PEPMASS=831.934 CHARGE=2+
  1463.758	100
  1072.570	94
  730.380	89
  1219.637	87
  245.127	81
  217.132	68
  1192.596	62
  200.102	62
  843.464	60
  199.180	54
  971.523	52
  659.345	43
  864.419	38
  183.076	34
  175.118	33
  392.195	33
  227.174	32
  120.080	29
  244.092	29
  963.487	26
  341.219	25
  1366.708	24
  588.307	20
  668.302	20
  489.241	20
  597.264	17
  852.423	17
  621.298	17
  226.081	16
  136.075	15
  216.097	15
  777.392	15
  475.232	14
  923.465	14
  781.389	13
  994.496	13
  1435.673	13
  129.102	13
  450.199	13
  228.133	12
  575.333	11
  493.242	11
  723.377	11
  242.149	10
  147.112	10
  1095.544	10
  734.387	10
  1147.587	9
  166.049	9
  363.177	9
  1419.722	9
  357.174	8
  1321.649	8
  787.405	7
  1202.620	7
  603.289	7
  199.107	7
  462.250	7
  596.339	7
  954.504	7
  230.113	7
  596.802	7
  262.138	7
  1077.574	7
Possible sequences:
* AQPFFTQLAAVNAER - confident
Molecular formula: C75H115N21O22
Theoretical neutral mass: 1661.8526 Da
Intensity explained: 62%
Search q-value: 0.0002
Order not fixed by the main ion series: A1-Q2, N12-E14
What each peak is:
- y1+ +R, 175.12
- y4+ +NAE, 489.24
- y5+ +V, 588.31
- y6+ +A, 659.35
- y7+ +A, 730.38
- y8+ +L, 843.46
- y9+ +Q, 971.52
- y10+ +T, 1072.57
- y11+ +F, 1219.64
- y12+ +F, 1366.71
- y13+ +P, 1463.76
- b2+ +AQ, 200.10
- y9-NH3+, 954.50
- y11-NH3+, 1202.62
- y13-H2O++, 723.38
- y14-H2O++, 787.41
- b2-NH3+, 183.08
- internal PF-CO, 217.13
- internal QL, 242.15
- internal PF, 245.13
- internal PFF, 392.20
- internal PFFT, 493.24
- internal PFFTQ, 621.30
- internal PFFTQL, 734.39
- Imm-F, 120.08
Likely interfering peptide: AASNESFGYNEDEIVSSDIVGMR [z=3] - b3+ 230.11, y3+ 363.18, y4+ 462.25, y5+ 575.33, y7+ 777.39, y8+ 864.42, y9+ 963.49

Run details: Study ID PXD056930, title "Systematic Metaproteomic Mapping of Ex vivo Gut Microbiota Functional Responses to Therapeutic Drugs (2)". Sample details: organism: human gut metagenome; material: feces (ex vivo cultured gut microbiota). Proteins were proteolysed with trypsin. Data were collected with HCD fragmentation on Orbitrap Exploris 480.